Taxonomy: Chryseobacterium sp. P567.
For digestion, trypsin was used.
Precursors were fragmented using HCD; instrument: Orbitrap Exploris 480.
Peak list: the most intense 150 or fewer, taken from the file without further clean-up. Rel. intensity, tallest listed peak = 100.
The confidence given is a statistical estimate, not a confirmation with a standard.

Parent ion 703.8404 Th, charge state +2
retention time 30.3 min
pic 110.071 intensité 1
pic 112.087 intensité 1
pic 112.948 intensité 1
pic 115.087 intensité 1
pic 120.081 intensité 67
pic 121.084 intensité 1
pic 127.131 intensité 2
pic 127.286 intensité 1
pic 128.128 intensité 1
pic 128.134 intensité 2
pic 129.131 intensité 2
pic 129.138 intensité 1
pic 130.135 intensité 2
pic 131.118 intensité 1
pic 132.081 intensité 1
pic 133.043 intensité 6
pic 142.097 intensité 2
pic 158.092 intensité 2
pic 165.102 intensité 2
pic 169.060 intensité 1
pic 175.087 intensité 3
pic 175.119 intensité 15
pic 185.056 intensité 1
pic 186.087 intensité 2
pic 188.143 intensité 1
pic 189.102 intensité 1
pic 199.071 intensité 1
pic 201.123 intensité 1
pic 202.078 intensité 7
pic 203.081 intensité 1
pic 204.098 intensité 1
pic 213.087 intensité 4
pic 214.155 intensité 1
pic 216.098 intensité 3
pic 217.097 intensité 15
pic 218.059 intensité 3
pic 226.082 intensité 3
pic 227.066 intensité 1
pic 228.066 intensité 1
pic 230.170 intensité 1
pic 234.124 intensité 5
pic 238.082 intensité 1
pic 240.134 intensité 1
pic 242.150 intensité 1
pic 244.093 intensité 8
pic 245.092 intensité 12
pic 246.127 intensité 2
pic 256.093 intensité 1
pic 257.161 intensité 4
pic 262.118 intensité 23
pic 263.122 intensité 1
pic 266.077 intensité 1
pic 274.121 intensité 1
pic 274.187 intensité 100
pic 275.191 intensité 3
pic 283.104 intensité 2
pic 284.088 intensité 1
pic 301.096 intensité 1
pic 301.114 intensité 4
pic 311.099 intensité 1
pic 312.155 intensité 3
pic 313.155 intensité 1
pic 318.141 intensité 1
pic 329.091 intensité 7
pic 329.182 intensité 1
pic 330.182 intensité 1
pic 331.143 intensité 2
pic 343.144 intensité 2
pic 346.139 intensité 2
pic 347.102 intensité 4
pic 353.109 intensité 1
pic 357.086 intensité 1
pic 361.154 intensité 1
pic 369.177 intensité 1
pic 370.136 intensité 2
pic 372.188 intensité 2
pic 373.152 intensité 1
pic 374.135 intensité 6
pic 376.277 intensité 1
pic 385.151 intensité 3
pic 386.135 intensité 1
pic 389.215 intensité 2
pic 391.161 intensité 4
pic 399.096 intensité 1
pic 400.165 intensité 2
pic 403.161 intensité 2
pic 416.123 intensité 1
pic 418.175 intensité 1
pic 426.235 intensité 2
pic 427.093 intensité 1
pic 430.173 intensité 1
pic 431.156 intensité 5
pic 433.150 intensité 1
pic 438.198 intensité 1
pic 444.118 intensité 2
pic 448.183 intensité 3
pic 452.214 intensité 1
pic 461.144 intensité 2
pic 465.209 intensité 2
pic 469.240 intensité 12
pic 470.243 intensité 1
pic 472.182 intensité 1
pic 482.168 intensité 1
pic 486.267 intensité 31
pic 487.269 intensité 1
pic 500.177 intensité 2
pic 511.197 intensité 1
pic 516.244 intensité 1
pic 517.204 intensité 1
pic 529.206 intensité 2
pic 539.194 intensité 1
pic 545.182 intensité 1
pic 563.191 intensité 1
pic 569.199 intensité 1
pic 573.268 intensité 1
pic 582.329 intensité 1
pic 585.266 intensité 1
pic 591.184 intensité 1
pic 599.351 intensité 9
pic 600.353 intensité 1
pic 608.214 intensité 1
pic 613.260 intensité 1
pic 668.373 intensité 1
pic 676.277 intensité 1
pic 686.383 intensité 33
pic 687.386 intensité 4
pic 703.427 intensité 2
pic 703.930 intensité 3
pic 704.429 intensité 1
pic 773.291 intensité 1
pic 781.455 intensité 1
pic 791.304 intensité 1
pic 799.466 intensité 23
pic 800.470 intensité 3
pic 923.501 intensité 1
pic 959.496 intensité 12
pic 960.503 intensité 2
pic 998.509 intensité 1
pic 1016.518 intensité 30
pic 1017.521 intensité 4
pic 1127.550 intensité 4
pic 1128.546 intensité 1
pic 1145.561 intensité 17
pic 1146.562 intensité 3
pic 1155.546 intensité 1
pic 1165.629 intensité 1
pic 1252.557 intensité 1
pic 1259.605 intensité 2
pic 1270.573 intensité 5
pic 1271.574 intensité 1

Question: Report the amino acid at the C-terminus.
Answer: That is arginine (R).

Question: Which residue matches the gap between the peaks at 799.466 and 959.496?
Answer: Measured gap 160.030 versus residue mass 160.031: a match to cysteine (C) with carbamidomethylation.

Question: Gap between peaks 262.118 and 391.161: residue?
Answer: Peak-to-peak difference 129.043; matches glutamate (E), residue mass 129.043.

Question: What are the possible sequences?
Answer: FNEGC[Carbamidomethyl]LSIPDVR
Estimated probability: 99%

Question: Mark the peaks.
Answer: 274.187 is y2, 120.081 is immonium F, 686.383 is y6, 486.267 is y4, 1016.518 is y9, 262.118 is b2, 799.466 is y7, 1145.561 is y10, 175.119 is y1, 469.240 is y4-NH3, 245.092 is b2-NH3, 959.496 is y8, 599.351 is y5, 244.093 is internal-NE, 329.091 is internal-EGC[Carbamidomethyl]-H2O, 133.043 is immonium C(cam), 374.135 is b3-NH3, 431.156 is b4-NH3, 234.124 is a2, 1017.521 is y9 isotope, 257.161 is y2-NH3, 391.161 is b3, 301.114 is internal-NEG, 347.102 is internal-EGC[Carbamidomethyl], 1127.550 is y10-H2O, 213.087 is internal-PD, 687.386 is y6 isotope, 218.059 is internal-GC[Carbamidomethyl], 226.082 is internal-NE-H2O, 448.183 is b4, 312.155 is internal-PDV, 275.191 is y2 isotope, 800.470 is y7 isotope, 1146.562 is y10 isotope, 216.098 is internal-NE-CO, 1259.605 is y11, 158.092 is y1-NH3, 283.104 is internal-NEG-H2O, 246.127 is internal-C[Carbamidomethyl]L-CO, 960.503 is y8 isotope, 372.188 is y3-NH3, 127.131 is reporter ion, 343.144 is internal-C[Carbamidomethyl]LS-H2O, 389.215 is y3, 128.134 is reporter ion, 331.143 is internal-GC[Carbamidomethyl]L, 129.131 is reporter ion, 130.135 is reporter ion, 461.144 is internal-NEGC[Carbamidomethyl], 121.084 is immonium F isotope, 487.269 is y4 isotope, 128.128 is reporter ion, 129.138 is reporter ion, 361.154 is internal-C[Carbamidomethyl]LS, 201.123 is internal-LS, 591.184 is b5-NH3, 430.173 is b4-H2O, 418.175 is internal-GC[Carbamidomethyl]LS, 274.121 is internal-C[Carbamidomethyl]L, 781.455 is y7-H2O, 608.214 is b5, 582.329 is y5-NH3, 263.122 is b2 isotope, 470.243 is y4-NH3 isotope, 373.152 is b3-H2O, 668.373 is y6-H2O, 998.509 is y9-H2O, 600.353 is y5 isotope, 1128.546 is y10-H2O isotope, 791.304 is b7-NH3, 112.087 is immonium R-NH3

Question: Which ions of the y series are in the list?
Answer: y1, y2, y3, y4, y5, y6, y7, y8, y9, y10 and y11.

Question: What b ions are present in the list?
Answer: b2, b3, b4 and b5.

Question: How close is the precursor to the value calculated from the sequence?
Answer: m/z calculated: 703.8403. Resulting error: +0.2 ppm.

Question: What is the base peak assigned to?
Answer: At m/z 274.187 the ion is y2, which denotes the last 2 residues (VR), charge 1+.